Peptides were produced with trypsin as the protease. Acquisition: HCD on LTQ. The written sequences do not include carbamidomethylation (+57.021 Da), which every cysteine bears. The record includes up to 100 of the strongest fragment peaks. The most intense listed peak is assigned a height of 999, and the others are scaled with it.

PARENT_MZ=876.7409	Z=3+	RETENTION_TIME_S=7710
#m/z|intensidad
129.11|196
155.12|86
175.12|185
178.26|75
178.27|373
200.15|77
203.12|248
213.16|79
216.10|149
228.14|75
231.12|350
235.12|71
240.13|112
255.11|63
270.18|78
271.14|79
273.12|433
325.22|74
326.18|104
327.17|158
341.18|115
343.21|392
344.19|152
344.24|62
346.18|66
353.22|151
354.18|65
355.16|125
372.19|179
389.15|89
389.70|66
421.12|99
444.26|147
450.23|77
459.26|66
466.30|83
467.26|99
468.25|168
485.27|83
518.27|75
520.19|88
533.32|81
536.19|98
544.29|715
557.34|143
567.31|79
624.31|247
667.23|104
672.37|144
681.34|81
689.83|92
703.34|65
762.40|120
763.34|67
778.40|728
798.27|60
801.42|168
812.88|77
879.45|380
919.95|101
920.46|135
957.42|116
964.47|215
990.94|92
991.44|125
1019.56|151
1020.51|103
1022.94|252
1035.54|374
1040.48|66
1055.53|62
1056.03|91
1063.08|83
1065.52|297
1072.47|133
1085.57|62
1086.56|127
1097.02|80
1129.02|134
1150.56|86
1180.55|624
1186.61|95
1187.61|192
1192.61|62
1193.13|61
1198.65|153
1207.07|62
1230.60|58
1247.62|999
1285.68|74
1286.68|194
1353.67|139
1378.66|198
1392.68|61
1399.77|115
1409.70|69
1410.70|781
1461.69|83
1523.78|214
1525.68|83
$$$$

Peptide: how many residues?
Its length is 24 residues.

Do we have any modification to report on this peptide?
Yes: oxidation on M11.

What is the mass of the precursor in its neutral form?
2627.201 Da, obtained as 3 × (m/z − 1.00728).

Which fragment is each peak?
175.12 → y1
544.29 → y5
681.34 → y6
341.18 → y6++
778.40 → y7
389.70 → y7++
879.45 → y8
1035.54 → y10
518.27 → y10++
1150.56 → y11
1247.62 → y12
624.31 → y12++
1378.66 → y13
689.83 → y13++
1525.68 → y14
763.34 → y14++
812.88 → y15++
957.42 → y17++
1022.94 → y18++
1072.47 → y19++
1129.02 → y20++
1207.07 → y22++
216.10 → b2
273.12 → b3
372.19 → b4
485.27 → b5
1230.60 → y12-NH3
1461.69 → y14-CH4SO
990.94 → y18-CH4SO++
1040.48 → y19-CH4SO++
1097.02 → y20-CH4SO++
255.11 → b3-H2O
354.18 → b4-H2O
355.16 → b4-NH3
467.26 → b5-H2O
468.25 → b5-NH3
567.31 → b6-NH3
344.19 → a4
203.12 → int VM-CO
213.16 → int VL
231.12 → int VM
235.12 → int PH
270.18 → int GVL
271.14 → int NGV
389.15 → int CEV
421.12 → int MCE
520.19 → int VMCE
536.19 → int CEVM(ox)
991.44 → y18-CH4SO++ M+1

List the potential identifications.
TNGVLVMCEVM(ox)MPDGVTPHPSNAR
Certainty: confident, 98%